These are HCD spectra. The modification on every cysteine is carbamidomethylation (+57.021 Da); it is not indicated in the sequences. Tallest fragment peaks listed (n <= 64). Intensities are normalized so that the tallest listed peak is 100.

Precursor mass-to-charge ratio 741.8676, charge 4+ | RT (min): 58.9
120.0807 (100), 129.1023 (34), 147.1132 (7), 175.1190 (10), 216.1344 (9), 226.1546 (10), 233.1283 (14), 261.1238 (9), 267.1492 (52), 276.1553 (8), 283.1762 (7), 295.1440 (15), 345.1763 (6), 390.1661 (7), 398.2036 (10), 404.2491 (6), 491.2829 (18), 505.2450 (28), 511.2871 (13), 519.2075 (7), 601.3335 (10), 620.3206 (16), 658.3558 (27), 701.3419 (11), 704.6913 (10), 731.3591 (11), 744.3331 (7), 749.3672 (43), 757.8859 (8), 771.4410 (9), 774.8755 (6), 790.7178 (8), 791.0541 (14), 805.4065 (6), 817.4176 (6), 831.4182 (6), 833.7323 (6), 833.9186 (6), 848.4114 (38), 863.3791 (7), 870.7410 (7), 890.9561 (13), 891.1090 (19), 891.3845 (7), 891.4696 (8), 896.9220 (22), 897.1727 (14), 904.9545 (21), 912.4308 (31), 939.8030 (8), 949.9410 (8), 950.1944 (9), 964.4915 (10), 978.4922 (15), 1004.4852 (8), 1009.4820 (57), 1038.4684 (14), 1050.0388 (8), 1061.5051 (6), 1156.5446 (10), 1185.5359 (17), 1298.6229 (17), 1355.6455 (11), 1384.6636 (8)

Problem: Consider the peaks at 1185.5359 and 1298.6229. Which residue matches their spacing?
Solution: The match is leucine or isoleucine (L/I): gap 113.0870, residue mass 113.0841.

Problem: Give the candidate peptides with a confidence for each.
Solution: {"FFFGTHETAFLGPKDLFPYEESKEK": "very high"}

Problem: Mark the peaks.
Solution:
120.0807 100 imm F
129.1023 34 y1-H2O
147.1132 7 y1
175.1190 10 none
216.1344 9 internal SK
226.1546 10 internal PK
233.1283 14 internal PY-CO
261.1238 9 internal PY
267.1492 52 a2
276.1553 8 y2
283.1762 7 internal GPK
295.1440 15 b2
345.1763 6 internal ESK
390.1661 7 internal PYE
398.2036 10 internal GPKD
404.2491 6 y3
491.2829 18 y4
505.2450 28 y8++
511.2871 13 none
519.2075 7 internal PYEE
601.3335 10 internal PKDLF
620.3206 16 y5
658.3558 27 none
701.3419 11 none
704.6913 10 none
731.3591 11 y6-H2O
744.3331 7 none
749.3672 43 y6
757.8859 8 none
771.4410 9 none
774.8755 6 none
790.7178 8 none
791.0541 14 none
805.4065 6 y13++
817.4176 6 none
831.4182 6 none
833.7323 6 none
833.9186 6 y14++
848.4114 38 b15++
863.3791 7 none
870.7410 7 none
890.9561 13 none
891.1090 19 none
891.3845 7 none
891.4696 8 none
896.9220 22 none
897.1727 14 none
904.9545 21 b16++
912.4308 31 y7
939.8030 8 y24+++
949.9410 8 none
950.1944 9 none
964.4915 10 none
978.4922 15 b17++
1004.4852 8 none
1009.4820 57 y8
1038.4684 14 b9
1050.0388 8 y18++
1061.5051 6 none
1156.5446 10 y9
1185.5359 17 b10
1298.6229 17 b11
1355.6455 11 b12
1384.6636 8 y11

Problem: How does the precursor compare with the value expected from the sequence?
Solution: The calculated m/z equals 741.8668; accordingly, the error equals +1.1 ppm.

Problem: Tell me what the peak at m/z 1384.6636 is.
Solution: Ion y11 is the peak at m/z 1384.6636: the last 11 residues (DLFPYEESKEK), charge 1+.

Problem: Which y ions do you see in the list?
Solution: y1, y2, y3, y4, y5, y6, y7, y8, y9, y11, y13, y14, y18 and y24.

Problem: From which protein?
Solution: Hepatoma-derived growth factor (HDGF, P51858), residues 48 to 72.